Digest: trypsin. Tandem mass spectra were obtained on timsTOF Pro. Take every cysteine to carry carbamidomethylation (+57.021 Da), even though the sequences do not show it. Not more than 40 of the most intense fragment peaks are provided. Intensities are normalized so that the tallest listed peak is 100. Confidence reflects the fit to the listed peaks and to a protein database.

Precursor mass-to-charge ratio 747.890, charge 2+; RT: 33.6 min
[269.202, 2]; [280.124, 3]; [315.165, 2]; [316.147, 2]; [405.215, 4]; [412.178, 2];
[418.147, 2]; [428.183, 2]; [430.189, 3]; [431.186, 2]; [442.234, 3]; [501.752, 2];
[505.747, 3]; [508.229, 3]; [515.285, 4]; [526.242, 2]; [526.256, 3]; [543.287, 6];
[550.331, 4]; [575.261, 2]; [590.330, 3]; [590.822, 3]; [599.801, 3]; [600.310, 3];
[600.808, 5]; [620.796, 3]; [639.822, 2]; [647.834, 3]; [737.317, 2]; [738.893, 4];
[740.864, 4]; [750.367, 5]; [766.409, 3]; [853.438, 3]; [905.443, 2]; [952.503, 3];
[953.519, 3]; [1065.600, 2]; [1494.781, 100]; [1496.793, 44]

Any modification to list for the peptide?
No, none to report.

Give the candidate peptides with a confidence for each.
TVDNLVSTDKQFK
Conf.: near certain, 99%
Other contenders: none

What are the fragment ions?
316.147 (b3), 405.215 (y3-NH3), 412.178 (b4-H2O), 430.189 (b4), 515.285 (a5), 526.256 (b5-NH3), 543.287 (b5), 550.331 (y4), 590.330 (y10++), 647.834 (y11++), 738.893 (p-H2O++), 766.409 (y6), 853.438 (y7), 952.503 (y8), 1065.600 (y9), 1494.781 (p)

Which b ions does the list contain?
b3, b4 and b5.